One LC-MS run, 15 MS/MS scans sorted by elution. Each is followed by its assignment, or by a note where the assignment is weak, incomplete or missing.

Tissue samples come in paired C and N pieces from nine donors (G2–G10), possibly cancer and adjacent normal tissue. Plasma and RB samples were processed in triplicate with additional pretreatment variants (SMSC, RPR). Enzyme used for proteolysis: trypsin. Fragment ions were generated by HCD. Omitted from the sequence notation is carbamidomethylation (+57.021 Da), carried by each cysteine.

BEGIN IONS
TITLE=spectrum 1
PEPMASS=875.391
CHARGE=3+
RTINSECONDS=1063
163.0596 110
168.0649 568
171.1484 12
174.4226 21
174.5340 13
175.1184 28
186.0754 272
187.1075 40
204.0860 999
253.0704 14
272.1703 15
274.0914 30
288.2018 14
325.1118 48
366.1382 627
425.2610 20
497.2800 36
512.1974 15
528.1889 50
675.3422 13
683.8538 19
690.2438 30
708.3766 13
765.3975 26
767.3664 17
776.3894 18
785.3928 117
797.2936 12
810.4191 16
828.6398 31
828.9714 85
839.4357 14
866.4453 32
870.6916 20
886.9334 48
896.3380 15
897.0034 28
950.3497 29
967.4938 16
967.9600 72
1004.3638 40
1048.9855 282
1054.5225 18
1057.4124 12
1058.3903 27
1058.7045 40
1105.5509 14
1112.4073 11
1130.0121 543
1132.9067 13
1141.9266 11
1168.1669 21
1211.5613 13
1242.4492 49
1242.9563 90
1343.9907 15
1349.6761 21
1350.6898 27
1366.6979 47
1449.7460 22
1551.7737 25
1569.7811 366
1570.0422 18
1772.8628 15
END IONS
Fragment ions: 175.1184: y1 | 288.2018: y2 | 425.2610: y3 | 708.3766: y6 | 765.3975: y7 | 866.4453: y8 | 967.4938: y9 | 1054.5225: y10 | 171.1484: a2 | 168.0649: HexNAc-2H2O | 186.0754: HexNAc-H2O | 204.0860: HexNAc | 366.1382: HexHexNAc | 528.1889: Hex2HexNAc | 683.8538: Y0(2+) | 785.3928: Y1(2+) | 886.9334: Y2(2+) | 967.9600: Y3(2+) | 1048.9855: Y4(2+) | 1130.0121: Y5(2+) | 1366.6979: Y0 | 1569.7811: Y1 | 1772.8628: Y2
Leading candidate: VVNSTTGPGEHLR, glycosylated (about 1257 Da of glycan, composition uncertain) (probable)
Observed mass: 2623.151 Da

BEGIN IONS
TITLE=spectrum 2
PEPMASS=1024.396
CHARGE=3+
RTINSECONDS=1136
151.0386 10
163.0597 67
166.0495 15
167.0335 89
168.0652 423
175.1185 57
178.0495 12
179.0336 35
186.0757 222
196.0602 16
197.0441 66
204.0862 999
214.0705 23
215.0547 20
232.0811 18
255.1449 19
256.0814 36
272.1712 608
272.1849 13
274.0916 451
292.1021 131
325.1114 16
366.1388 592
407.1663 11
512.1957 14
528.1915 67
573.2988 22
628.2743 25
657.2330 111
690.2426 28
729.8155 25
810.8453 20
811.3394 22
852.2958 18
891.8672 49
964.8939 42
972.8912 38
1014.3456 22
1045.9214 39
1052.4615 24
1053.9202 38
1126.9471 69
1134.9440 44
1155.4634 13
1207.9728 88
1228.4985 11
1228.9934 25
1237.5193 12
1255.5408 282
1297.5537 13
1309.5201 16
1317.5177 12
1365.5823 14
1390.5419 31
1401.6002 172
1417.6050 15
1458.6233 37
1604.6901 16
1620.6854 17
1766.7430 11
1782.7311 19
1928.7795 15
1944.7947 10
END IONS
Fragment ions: 175.1185: y1 | 272.1712: y2 | 573.2988: y5 | 255.1449: y2-NH3 | 168.0652: HexNAc-2H2O | 186.0757: HexNAc-H2O | 204.0862: HexNAc | 274.0916: NeuAc-H2O | 292.1021: NeuAc | 366.1388: HexHexNAc | 512.1957: HexHexNAcFuc | 528.1915: Hex2HexNAc | 628.2743: Y1(2+) | 657.2330: HexHexNAcNeuAc | 729.8155: Y2(2+) | 810.8453: Y3(2+) | 891.8672: Y4(2+) | 972.8912: Y5(2+) | 1052.4615: Y0 | 1255.5408: Y1 | 1401.6002: Y1+Fuc | 1458.6233: Y2 | 1604.6901: Y2+Fuc | 1620.6854: Y3 | 1782.7311: Y4 | 1944.7947: Y5
Leading candidate: SYN(HexNAc3Hex6Fuc1NeuAc1)DSVDPR (probable)
Elemental formula: C120H191N17O75
Observed mass: 3070.166 Da
Order taken from the database: S1-D4, S5-D7

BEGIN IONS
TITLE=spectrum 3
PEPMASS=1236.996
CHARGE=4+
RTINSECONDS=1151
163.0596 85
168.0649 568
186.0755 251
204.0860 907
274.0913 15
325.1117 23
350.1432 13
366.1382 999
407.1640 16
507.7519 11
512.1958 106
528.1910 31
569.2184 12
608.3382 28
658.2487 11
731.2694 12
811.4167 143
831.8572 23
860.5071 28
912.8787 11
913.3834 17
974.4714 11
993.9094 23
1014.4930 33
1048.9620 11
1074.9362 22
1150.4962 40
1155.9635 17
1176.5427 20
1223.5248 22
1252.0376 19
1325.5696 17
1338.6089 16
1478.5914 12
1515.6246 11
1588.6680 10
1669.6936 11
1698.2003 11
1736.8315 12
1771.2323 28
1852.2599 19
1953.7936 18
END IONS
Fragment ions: no ion series assigned
Leading candidate: no reliable match
Observed mass: 4943.955 Da

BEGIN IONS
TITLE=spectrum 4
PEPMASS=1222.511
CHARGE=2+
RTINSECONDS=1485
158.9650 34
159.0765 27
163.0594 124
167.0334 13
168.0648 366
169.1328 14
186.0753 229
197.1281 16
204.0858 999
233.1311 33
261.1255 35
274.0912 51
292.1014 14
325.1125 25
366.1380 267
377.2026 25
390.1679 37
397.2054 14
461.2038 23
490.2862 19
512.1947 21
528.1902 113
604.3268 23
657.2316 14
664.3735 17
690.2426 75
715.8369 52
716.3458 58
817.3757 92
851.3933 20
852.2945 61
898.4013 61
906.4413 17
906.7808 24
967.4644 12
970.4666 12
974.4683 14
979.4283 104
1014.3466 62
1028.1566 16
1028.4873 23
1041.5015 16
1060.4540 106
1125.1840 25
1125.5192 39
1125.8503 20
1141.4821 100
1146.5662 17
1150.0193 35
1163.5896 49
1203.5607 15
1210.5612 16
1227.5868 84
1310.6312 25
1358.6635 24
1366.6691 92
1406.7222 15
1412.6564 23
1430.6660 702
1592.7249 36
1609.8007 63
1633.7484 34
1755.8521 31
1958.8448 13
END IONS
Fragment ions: 377.2026: y3 | 490.2862: y4 | 604.3268: y5 | 967.4644: y8 | 261.1255: b2 | 390.1679: b3 | 461.2038: b4 | 851.3933: b7 | 197.1281: b2-CH4SO | 397.2054: b4-CH4SO | 233.1311: a2 | 168.0648: HexNAc-2H2O | 186.0753: HexNAc-H2O | 204.0858: HexNAc | 366.1380: HexHexNAc | 528.1902: Hex2HexNAc | 715.8369: Y1(2+) | 817.3757: Y2(2+) | 898.4013: Y3(2+) | 979.4283: Y4(2+) | 1060.4540: Y5(2+) | 1227.5868: Y0 | 1430.6660: Y1 | 1633.7484: Y2
Leading candidate: M(ox)LEAYNLTEK plus an N-glycan near 1216 Da; its composition is open (probable)
Observed mass: 2443.007 Da

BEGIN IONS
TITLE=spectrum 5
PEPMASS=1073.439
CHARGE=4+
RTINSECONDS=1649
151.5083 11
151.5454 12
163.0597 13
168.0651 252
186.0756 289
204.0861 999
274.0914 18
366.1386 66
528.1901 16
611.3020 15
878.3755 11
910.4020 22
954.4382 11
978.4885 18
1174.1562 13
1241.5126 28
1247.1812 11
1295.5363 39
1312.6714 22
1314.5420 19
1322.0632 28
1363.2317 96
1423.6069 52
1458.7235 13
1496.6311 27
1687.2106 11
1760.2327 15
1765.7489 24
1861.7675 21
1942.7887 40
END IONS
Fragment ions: no ion series assigned
Leading candidate: not identified
Observed mass: 4289.727 Da

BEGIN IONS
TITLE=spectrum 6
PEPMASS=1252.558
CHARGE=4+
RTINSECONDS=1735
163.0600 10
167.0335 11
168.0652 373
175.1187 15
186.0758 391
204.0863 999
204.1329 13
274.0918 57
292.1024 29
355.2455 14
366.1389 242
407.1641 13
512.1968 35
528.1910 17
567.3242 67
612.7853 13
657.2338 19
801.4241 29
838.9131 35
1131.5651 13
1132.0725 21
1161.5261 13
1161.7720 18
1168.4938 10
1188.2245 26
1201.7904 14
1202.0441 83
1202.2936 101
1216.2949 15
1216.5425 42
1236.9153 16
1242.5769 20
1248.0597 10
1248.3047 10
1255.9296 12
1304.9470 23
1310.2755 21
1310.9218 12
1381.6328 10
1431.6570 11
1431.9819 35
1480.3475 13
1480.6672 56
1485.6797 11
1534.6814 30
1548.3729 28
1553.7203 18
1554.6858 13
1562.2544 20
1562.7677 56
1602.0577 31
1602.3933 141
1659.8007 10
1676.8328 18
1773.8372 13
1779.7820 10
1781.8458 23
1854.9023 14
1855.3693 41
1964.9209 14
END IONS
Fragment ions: no ion series assigned
Leading candidate: unidentified
Observed mass: 5006.203 Da

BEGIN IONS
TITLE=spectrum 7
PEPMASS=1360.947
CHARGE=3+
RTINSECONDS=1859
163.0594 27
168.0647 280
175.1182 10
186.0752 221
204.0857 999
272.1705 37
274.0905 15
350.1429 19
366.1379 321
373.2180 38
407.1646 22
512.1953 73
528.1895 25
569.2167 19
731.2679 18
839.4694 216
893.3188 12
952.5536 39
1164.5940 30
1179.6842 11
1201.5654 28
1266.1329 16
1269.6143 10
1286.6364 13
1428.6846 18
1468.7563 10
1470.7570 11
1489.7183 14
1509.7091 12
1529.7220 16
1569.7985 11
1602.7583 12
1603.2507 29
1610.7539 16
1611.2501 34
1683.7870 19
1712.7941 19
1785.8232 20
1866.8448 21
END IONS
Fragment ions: 175.1182: y1 | 272.1705: y2 | 373.2180: y3 | 839.4694: y7 | 952.5536: y8 | 1179.6842: y10 | 1468.7563: y12 | 1569.7985: y13 | 1286.6364: b11 | 1269.6143: b11-NH3 | 168.0647: HexNAc-2H2O | 186.0752: HexNAc-H2O | 204.0857: HexNAc | 366.1379: HexHexNAc | 512.1953: HexHexNAcFuc | 528.1895: Hex2HexNAc | 1164.5940: Y1(2+) | 1266.1329: Y2(2+)
Leading candidate: VINQTTCENLLPQQITPR carrying about 1956 Da of N-glycan of unsettled composition (probable)
Observed mass: 4079.819 Da

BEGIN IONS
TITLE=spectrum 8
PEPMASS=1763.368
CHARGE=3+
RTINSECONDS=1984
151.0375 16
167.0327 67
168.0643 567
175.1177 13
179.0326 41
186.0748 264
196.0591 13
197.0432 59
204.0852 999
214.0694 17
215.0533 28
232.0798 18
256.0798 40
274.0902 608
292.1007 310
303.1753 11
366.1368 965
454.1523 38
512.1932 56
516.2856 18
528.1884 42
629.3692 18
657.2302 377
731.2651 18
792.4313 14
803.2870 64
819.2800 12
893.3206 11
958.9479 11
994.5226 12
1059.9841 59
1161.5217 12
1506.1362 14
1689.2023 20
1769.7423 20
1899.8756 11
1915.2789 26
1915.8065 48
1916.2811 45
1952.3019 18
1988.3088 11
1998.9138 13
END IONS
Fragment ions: 175.1177: y1 | 303.1753: y2 | 516.2856: y4 | 629.3692: y5 | 792.4313: y6 | 994.5226: y8 | 168.0643: HexNAc-2H2O | 186.0748: HexNAc-H2O | 204.0852: HexNAc | 274.0902: NeuAc-H2O | 292.1007: NeuAc | 366.1368: HexHexNAc | 512.1932: HexHexNAcFuc | 528.1884: Hex2HexNAc | 657.2302: HexHexNAcNeuAc | 1059.9841: Y1(2+) | 1161.5217: Y2(2+)
Leading candidate: QDQCIYN(HexNAc6Hex7Fuc1NeuAc3)TTYLNVQR (probable)
Elemental formula: C210H335N33O121S
Observed mass: 5287.082 Da
Order taken from the database: Q1-N7, N12-V13

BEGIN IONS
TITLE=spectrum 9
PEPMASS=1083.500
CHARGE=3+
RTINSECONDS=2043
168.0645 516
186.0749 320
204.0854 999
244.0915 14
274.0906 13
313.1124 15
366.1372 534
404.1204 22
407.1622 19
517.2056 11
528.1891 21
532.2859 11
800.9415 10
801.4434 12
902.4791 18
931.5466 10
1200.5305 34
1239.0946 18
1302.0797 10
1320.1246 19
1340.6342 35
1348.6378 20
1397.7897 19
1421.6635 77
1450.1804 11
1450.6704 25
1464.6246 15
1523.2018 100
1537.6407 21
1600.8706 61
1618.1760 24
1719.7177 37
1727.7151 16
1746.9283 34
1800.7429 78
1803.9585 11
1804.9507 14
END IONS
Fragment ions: no ion series assigned
Leading candidate: unknown
Observed mass: 3247.478 Da

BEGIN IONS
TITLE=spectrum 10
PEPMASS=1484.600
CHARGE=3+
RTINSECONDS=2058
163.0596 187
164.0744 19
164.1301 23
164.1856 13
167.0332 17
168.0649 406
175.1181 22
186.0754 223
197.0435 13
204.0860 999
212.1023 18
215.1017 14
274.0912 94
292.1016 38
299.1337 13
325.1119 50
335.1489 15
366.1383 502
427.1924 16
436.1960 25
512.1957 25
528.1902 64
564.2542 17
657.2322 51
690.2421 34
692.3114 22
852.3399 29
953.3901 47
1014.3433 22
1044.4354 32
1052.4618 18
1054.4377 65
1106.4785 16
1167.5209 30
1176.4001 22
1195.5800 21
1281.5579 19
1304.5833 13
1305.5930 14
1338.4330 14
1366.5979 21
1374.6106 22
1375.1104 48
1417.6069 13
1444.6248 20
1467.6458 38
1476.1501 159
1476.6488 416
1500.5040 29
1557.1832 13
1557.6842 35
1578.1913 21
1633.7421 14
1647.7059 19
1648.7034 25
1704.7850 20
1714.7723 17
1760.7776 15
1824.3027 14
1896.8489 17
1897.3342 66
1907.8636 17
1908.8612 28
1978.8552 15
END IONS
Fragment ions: 175.1181: y1 | 335.1489: y2 | 436.1960: y3 | 564.2542: y4 | 692.3114: y5 | 852.3399: y6 | 953.3901: y7 | 1054.4377: y8 | 1167.5209: y9 | 1281.5579: y10 | 1444.6248: y11 | 1704.7850: y13 | 215.1017: b2 | 1044.4354: b10 | 1304.5833: b12 | 1467.6458: b13 | 168.0649: HexNAc-2H2O | 186.0754: HexNAc-H2O | 204.0860: HexNAc | 366.1383: HexHexNAc | 528.1902: Hex2HexNAc | 1374.6106: Y0(2+) | 1476.1501: Y1(2+) | 212.1023: internal PN | 299.1337: internal PNS | 427.1924: internal PNSQ | 1305.5930: b12 iso1 | 1375.1104: Y0(2+) iso1 | 1476.6488: Y1(2+) iso1
Leading candidate: DVGSCPNSQVFLYNLTTCQQTCR, glycosylated (about 1703 Da of glycan, composition uncertain), taking the precursor as the M+1 isotope peak (probable)
Observed mass: 4450.778 Da

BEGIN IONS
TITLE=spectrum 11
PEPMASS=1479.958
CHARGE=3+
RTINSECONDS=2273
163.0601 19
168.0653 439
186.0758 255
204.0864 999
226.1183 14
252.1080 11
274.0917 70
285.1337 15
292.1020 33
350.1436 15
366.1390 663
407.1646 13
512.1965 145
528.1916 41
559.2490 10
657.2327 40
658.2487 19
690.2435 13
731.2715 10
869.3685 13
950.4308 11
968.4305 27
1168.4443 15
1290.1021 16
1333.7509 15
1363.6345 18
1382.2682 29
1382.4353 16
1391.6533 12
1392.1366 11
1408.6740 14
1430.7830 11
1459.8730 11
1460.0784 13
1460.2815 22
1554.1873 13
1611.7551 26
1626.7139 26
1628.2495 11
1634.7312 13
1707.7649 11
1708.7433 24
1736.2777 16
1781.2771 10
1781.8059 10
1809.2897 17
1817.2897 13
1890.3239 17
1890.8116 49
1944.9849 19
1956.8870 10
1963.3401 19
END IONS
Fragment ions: no ion series assigned
Leading candidate: unknown
Observed mass: 4436.852 Da

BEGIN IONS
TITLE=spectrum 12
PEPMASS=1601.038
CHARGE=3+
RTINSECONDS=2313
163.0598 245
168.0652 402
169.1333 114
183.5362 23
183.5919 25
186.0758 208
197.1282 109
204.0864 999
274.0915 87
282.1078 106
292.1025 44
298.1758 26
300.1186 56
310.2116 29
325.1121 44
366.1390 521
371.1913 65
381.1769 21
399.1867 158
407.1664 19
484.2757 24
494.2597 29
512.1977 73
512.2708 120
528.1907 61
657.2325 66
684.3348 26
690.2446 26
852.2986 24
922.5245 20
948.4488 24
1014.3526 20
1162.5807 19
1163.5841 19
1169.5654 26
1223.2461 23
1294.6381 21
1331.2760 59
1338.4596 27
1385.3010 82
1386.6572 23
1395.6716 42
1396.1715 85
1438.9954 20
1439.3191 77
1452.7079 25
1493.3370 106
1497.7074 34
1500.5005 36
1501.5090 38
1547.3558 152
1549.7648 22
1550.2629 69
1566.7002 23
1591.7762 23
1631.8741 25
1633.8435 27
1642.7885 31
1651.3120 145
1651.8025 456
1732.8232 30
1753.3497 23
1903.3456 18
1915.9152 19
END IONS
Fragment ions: 684.3348: y5 | 948.4488: y7 | 1162.5807: y9 | 1386.6572: y11 | 300.1186: b3 | 399.1867: b4 | 512.2708: b5 | 922.5245: b9 | 282.1078: b3-H2O | 381.1769: b4-H2O | 494.2597: b5-H2O | 371.1913: a4 | 484.2757: a5 | 168.0652: HexNAc-2H2O | 186.0758: HexNAc-H2O | 204.0864: HexNAc | 366.1390: HexHexNAc | 528.1907: Hex2HexNAc | 1549.7648: Y0(2+) | 1651.3120: Y1(2+) | 169.1333: internal PV-CO | 197.1282: internal PV | 298.1758: internal PVT | 310.2116: internal PVL | 1163.5841: y9 iso1 | 1550.2629: Y0(2+) iso1 | 1651.8025: Y1(2+) iso1
Leading candidate: DSPVLPVTLQCNLTSSSHTLTYSYWTK plus an N-glycan near 1703 Da; its composition is open (probable)
Observed mass: 4800.092 Da

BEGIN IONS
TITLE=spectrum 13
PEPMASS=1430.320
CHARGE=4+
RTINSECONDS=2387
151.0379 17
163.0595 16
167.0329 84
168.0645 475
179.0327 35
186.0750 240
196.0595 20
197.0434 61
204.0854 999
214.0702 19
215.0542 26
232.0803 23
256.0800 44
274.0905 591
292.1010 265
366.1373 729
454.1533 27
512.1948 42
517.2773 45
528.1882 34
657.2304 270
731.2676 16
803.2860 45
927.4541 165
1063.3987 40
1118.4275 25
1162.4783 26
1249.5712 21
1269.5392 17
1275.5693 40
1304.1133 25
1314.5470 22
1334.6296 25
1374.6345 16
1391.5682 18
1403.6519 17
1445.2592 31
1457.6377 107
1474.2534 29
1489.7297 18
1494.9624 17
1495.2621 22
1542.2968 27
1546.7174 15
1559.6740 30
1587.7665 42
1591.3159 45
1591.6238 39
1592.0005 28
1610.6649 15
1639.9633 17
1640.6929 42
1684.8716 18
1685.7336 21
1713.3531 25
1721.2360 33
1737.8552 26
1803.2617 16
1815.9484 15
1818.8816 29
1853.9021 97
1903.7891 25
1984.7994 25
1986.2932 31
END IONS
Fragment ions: no ion series assigned
Leading candidate: unidentified
Observed mass: 5717.251 Da

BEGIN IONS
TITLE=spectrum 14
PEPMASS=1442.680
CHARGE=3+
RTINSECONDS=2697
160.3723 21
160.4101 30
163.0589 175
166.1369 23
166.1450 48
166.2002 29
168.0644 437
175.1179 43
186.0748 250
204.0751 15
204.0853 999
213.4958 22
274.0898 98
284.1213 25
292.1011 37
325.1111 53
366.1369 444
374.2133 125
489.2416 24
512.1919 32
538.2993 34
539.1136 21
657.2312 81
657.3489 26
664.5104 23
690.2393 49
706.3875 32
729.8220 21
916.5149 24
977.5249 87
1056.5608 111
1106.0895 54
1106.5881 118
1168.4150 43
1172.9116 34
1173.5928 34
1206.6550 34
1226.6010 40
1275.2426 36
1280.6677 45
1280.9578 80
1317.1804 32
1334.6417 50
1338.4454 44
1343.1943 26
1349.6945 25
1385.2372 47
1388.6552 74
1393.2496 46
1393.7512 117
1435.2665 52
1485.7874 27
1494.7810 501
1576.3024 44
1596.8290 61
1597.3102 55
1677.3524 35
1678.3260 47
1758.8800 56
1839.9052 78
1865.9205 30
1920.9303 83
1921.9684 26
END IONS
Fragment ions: 175.1179: y1 | 374.2133: y3 | 489.2416: y4 | 977.5249: y18(2+) | 1056.5608: y20(2+) | 1106.0895: y21(2+) | 1206.6550: b23(2+) | 657.3489: b6-NH3 | 168.0644: HexNAc-2H2O | 186.0748: HexNAc-H2O | 204.0853: HexNAc | 366.1369: HexHexNAc | 1226.6010: Y5(3+) | 1393.2496: Y0(2+) | 1494.7810: Y1(2+) | 1677.3524: Y3(2+) | 1106.5881: y21(2+) iso1 | 1393.7512: Y0(2+) iso1
Leading candidate: LNFSLVGTPLSAFGNLRPVLAEDAQR, glycosylated (about 1541 Da of glycan, composition uncertain) (probable)
Observed mass: 4325.018 Da

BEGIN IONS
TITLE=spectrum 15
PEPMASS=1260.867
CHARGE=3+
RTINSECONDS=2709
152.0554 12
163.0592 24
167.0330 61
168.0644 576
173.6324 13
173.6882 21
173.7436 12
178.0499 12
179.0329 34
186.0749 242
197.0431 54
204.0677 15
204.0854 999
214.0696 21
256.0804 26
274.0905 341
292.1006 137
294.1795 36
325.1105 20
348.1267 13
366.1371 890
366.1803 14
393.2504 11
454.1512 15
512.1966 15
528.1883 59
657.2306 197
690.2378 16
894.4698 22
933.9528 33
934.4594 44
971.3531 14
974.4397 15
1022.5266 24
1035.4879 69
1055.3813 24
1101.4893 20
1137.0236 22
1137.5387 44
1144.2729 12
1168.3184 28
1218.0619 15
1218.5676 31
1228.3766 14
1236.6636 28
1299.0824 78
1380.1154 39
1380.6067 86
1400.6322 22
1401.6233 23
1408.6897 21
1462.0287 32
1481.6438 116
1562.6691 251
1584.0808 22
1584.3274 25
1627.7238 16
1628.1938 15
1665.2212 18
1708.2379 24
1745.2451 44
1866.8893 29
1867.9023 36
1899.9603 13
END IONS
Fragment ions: 294.1795: y2 | 393.2504: y3 | 894.4698: y7 | 1022.5266: y8 | 1236.6636: y10 | 1101.4893: b10 | 168.0644: HexNAc-2H2O | 186.0749: HexNAc-H2O | 204.0854: HexNAc | 274.0905: NeuAc-H2O | 292.1006: NeuAc | 366.1371: HexHexNAc | 528.1883: Hex2HexNAc | 657.2306: HexHexNAcNeuAc | 933.9528: Y0(2+) | 1035.4879: Y1(2+) | 1137.0236: Y2(2+) | 1218.0619: Y3(2+) | 1299.0824: Y4(2+) | 1380.1154: Y5(2+) | 1866.8893: Y0 | 934.4594: Y0(2+) iso1 | 1218.5676: Y3(2+) iso1 | 1380.6067: Y5(2+) iso1 | 1867.9023: Y0 iso1
Leading candidate: LGACNDTLQQLMEVFK carrying about 1914 Da of N-glycan of unsettled composition (probable)
Observed mass: 3779.579 Da